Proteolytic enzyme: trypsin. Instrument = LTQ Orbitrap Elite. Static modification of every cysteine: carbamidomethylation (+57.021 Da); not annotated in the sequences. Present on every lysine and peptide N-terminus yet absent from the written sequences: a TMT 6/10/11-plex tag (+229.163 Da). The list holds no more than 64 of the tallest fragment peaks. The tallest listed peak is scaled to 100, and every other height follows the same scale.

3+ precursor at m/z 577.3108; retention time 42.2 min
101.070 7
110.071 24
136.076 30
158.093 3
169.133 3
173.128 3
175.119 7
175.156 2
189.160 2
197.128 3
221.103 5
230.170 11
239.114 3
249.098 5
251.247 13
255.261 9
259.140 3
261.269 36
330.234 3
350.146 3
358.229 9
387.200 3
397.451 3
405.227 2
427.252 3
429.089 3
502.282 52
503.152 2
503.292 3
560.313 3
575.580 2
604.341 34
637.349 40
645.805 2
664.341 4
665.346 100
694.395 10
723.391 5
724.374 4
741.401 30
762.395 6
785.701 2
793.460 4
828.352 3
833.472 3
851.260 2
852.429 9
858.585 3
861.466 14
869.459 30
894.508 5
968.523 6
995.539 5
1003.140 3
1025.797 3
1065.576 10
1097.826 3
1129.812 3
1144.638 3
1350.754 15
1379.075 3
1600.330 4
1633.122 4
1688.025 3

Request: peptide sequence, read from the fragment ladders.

A neutral mass of 1728.911 Da follows from the precursor at m/z 577.3108 with charge 3+.

y ions in order from the C-terminus, measured from water plus a proton (19.018):
y1 175.119: +156.101 = R
y(n) 503.292: +328.173 = a stretch that the mass alone does not identify
y(n) 604.341: +101.049 = T
y(n) 741.401: +137.060 = H
y(n) 869.459: +128.058 = Q
y(n) 968.523: +99.064 = V
y(n) 1065.576: +97.053 = P
Intact peptide (MH+) less the final y ion: 664.34 = a stretch that the mass alone does not identify

Stepping through the b ions from the N-terminus, beginning from a proton (1.007):
b1 358.229: +357.222 = Q with the terminal +229.16
b3 502.282: +144.053 = perhaps G + S (order unknown)
b4 665.346: +163.064 = Y
b5 762.395: +97.049 = P
b6 861.466: +99.071 = V

Reading, N- to C-terminus: Q[144.053 Da]YPVQHT[328.173 Da]R (unresolved stretches are given as masses).

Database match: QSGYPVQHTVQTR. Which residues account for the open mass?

SG weighs 144.053, for the gap of 144.053.
VQT weighs 328.175, for the gap of 328.173.
Calculated mass 1728.911 Da; observed 1728.911 Da.

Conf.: confident, 99%
Labelled peaks: y1 at 175.119 | y4 at 503.292 | y5 at 604.341 | y6 at 741.401 | y7 at 869.459 | y8 at 968.523 | y9 at 1065.576 | b1 at 358.229 | b3 at 502.282 | b4 at 665.346 | b5 at 762.395 | b6 at 861.466 | y1-NH3 at 158.093 | y2-NH3 at 259.140 | y3-NH3 at 387.200 | y6-H2O at 723.391 | y6-NH3 at 724.374 | y7-NH3 at 852.429 | b2-H2O at 427.252 | a1 at 330.234 | a4 at 637.349 | a6 at 833.472 | internal PV-CO at 169.133 | internal PV at 197.128 | internal HT-H2O at 221.103 | internal HT at 239.114 | imm. Q at 101.070 | imm. H at 110.071 | imm. Y at 136.076 | whole tag at 230.170